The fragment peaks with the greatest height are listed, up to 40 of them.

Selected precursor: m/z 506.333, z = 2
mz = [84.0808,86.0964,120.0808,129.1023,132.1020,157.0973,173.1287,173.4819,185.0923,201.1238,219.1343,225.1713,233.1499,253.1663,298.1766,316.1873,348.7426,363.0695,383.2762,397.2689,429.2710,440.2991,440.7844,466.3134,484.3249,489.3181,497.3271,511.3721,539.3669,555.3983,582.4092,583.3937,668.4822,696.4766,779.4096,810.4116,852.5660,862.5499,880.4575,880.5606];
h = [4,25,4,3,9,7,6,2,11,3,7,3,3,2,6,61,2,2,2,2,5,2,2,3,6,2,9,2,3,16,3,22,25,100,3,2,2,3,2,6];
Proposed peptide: RLLTVLPSL
Reliability: 99%
Also possible: n/a
Modified residues: none | Elemental formula: C47H86N12O12 | Monoisotopic mass: 1010.6488 Da | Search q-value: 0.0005 | Source protein: Coiled-coil alpha-helical rod protein 1 (CCHCR1, Q8TD31) | Residues: 700-708 | Observed mass: 1010.651 Da
Matched peaks: 86.0964 = imm L/I, 132.1020 = y1, 157.0973 = internal PS-CO, 185.0923 = internal PS, 201.1238 = y2-H2O, 219.1343 = y2, 253.1663 = b2-NH3, 298.1766 = y3-H2O, 316.1873 = y3, 348.7426 = b6(2+), 383.2762 = b3, 397.2689 = b7(2+), 429.2710 = y4, 440.7844 = b8(2+), 466.3134 = b4-H2O, 484.3249 = b4, 497.3271 = prec-H2O(2+), 555.3983 = a5, 583.3937 = b5, 668.4822 = a6, 696.4766 = b6, 852.5660 = a8, 862.5499 = b8-H2O, 880.5606 = b8

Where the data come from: The sample is from Homo sapiens. Sample details: run type: fraction series; strain: SK-N-MC expressing HLA-A*02:01; material: cells; health: Ewing sarcoma; treatment: interferon gamma; dose: 100 IU/mL; time: 24 h; extract: HLA class I peptides (bb7.2 immunoprecipitation); fraction: 3. There was no protease digestion in this experiment. MS instrument: Orbitrap Fusion | fragmentation: HCD.